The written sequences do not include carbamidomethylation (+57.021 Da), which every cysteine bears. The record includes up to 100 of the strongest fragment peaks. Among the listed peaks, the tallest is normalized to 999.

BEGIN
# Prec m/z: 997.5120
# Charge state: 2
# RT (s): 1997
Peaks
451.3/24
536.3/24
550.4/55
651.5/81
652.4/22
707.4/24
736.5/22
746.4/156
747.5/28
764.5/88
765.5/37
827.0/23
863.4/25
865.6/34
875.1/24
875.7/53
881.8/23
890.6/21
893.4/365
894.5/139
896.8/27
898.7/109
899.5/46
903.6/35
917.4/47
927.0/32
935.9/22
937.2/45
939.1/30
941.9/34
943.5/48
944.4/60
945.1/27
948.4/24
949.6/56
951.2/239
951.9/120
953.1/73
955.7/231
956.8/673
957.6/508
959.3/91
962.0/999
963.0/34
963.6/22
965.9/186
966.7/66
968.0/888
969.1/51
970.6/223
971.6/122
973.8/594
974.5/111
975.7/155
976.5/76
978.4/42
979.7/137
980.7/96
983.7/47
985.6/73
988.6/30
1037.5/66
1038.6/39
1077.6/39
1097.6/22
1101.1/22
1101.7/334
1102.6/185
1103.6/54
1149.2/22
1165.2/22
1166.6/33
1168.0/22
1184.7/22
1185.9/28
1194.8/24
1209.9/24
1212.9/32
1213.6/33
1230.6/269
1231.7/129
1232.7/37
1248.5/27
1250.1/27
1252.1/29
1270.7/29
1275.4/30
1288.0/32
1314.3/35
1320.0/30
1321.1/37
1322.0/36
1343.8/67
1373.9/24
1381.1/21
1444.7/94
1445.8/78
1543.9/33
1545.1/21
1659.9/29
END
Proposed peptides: {"VVHDVTIEPSPIWM[Oxidation]QAR": 0.98}
PTMs: oxidation on M14
Chemical formula: C89H140N24O26S
Monoisotopic mass: 1993.0091 Da
Error: +0.2 ppm
Intensity explained: 24%
Backbone bonds with an ion: 8 of 16
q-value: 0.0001
Fragment matches: 707.4 is y5, 917.4 is y7, 1101.7 is y9, 1230.6 is y10, 1343.8 is y11, 1444.7 is y12, 1543.9 is y13, 898.7 is y15^2+, 451.3 is b4, 550.4 is b5, 651.5 is b6, 764.5 is b7, 893.4 is b8, 1077.6 is b10, 1213.6 is y10-NH3, 746.4 is b7-H2O, 736.5 is a7, 652.4 is b6 isotope, 747.5 is b7-H2O isotope, 765.5 is b7 isotope, 894.5 is b8 isotope, 1102.6 is y9 isotope, 1231.7 is y10 isotope, 1545.1 is y13 isotope

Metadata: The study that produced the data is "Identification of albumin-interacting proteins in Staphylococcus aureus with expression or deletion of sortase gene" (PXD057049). The sample was sourced from Staphylococcus aureus. Sample conditions: genotype: wild type; treatment: albumin bait; extract: albumin pull-down. The enzyme used for digestion was trypsin. Mass spectrometer: LTQ Orbitrap Elite. Fragmentation method: CID. MS2 resolution: low (0.5 m/z tolerance).